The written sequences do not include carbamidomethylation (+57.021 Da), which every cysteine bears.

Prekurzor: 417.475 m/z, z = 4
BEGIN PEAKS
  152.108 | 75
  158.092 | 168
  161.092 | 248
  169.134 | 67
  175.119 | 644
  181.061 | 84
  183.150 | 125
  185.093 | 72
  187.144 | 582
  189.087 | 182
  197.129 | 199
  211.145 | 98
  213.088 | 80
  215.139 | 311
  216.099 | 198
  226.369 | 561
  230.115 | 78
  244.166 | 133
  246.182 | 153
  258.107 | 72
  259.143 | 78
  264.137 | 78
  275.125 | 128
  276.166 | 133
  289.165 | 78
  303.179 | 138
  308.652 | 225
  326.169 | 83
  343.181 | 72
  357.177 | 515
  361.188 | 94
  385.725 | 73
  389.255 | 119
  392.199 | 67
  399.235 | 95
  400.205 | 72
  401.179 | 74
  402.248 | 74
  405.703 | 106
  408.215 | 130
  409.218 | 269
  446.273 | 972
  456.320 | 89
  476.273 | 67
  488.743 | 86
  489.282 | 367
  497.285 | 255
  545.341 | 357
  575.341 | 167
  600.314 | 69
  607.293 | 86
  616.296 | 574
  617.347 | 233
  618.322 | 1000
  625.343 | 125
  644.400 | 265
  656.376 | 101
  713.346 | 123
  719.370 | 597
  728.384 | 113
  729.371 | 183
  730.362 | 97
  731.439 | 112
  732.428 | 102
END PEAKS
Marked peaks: y_1 +R = 175.119, y_2 +T = 276.166, y_3 +L = 389.255, y_4 +G = 446.273, y_5 +V = 545.341, b_2 +HH = 275.125, b_5 +LNN = 616.296, b_5^2 = 308.652, b_6 +P = 713.346, b_6^2 = 357.177, b_7^2 +P = 405.703, y_1-NH3 = 158.092, y_2-NH3 = 259.143, y_6-NH3 = 656.376, b_9-H2O^2 = 488.743
Putative peptide: HHLNNPPPSQVGLTR [0.99]
Modifications: none; Formula: C72H115N25O21; Monoisotopic mass: 1665.8699 Da; Explained intensity: 33%; Backbone bonds with an ion: 9 of 14; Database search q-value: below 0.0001; Taxon: Homo sapiens; Stretches of unproven order: L3-N5, P8-Q10

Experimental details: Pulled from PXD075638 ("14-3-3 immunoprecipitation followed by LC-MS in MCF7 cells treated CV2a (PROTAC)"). Organism(s): Homo sapiens. The sample: strain: MCF7; material: cells; extract: pan-14-3-3 immunoprecipitation. Digestion was done with trypsin. Spectra were acquired by HCD fragmentation; the instrument was Orbitrap Exploris 480.